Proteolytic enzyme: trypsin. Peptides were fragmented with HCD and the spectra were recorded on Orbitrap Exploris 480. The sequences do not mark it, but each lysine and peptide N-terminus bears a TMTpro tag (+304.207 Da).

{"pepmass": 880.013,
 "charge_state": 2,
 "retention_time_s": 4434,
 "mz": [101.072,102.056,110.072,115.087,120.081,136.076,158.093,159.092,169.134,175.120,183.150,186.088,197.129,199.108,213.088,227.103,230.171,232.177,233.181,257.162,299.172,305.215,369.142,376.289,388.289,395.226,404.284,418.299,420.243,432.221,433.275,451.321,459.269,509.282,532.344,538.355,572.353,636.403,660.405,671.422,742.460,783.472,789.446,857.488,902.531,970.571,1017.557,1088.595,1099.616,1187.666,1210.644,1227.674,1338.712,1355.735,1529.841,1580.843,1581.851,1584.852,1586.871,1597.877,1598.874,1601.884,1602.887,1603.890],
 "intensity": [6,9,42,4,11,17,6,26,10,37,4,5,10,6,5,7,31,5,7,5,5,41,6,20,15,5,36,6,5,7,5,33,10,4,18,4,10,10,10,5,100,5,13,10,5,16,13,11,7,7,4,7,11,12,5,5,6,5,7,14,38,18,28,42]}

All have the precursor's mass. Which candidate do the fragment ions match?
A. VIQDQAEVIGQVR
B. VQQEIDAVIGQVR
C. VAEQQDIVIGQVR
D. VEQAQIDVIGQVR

B, that is, VQQEIDAVIGQVR.

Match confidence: almost certain
Fragment annotation: 101.072: immonium Q, 102.056: immonium E, 158.093: y_1-NH3, 175.120: y_1, 186.088: internal GQ, 257.162: y_2-NH3, 299.172: internal IGQ, 305.215: whole tag, 376.289: a_1, 404.284: b_1, 420.243: y_8-H2O++, 459.269: y_4, 532.344: b_2, 572.353: y_5, 660.405: b_3, 671.422: y_6, 742.460: y_7, 789.446: b_4, 857.488: y_8, 902.531: b_5, 970.571: y_9, 1017.557: b_6, 1088.595: b_7, 1099.616: y_10, 1187.666: b_8, 1210.644: y_11-NH3, 1227.674: y_11, 1338.712: y_12-NH3, 1355.735: y_12